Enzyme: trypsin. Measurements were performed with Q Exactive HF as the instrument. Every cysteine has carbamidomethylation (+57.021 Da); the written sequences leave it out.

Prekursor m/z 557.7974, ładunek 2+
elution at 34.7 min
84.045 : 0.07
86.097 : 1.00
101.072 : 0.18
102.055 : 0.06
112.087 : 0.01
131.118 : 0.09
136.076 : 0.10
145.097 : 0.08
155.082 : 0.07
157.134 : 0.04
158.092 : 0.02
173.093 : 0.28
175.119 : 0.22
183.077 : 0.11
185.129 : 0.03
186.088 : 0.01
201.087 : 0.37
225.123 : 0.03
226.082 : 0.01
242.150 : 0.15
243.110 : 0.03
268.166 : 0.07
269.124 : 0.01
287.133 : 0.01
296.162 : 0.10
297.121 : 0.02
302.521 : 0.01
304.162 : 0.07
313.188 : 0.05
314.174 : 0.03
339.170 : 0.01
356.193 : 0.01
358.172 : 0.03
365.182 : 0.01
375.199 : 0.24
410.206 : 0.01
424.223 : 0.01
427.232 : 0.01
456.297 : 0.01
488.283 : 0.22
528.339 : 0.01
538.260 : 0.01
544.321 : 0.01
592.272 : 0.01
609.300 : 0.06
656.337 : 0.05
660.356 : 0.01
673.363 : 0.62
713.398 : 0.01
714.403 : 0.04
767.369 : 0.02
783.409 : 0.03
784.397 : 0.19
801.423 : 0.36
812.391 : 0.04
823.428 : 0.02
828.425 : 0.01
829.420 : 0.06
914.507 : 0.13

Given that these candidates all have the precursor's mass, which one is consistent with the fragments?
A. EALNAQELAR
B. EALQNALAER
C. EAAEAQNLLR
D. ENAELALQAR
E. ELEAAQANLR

The answer is B. The counts of b and y ions that match are 6 for A, 9 for B, 3 for C, 1 for D and 1 for E.

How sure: 99%
Ions assigned: 84.05 = E-H2O immonium, 86.10 = L/I immonium, 101.07 = Q immonium, 102.06 = a1, 112.09 = R-NH3 immonium, 157.13 = AL-CO internal, 158.09 = y1-NH3, 173.09 = a2, 175.12 = y1, 183.08 = b2-H2O, 185.13 = AL internal, 186.09 = NA internal, 201.09 = b2, 242.15 = LQ internal, 243.11 = QN internal, 287.13 = y2-NH3, 296.16 = b3-H2O, 304.16 = y2, 313.19 = ALQ internal, 314.17 = b3, 356.19 = LQN internal, 358.17 = y3-NH3, 375.20 = y3, 424.22 = b4-H2O, 427.23 = ALQN internal, 488.28 = y4, 538.26 = b5-H2O, 609.30 = b6-H2O, 656.34 = y6-NH3, 673.36 = y6, 783.41 = y7-H2O, 784.40 = y7-NH3, 801.42 = y7, 914.51 = y8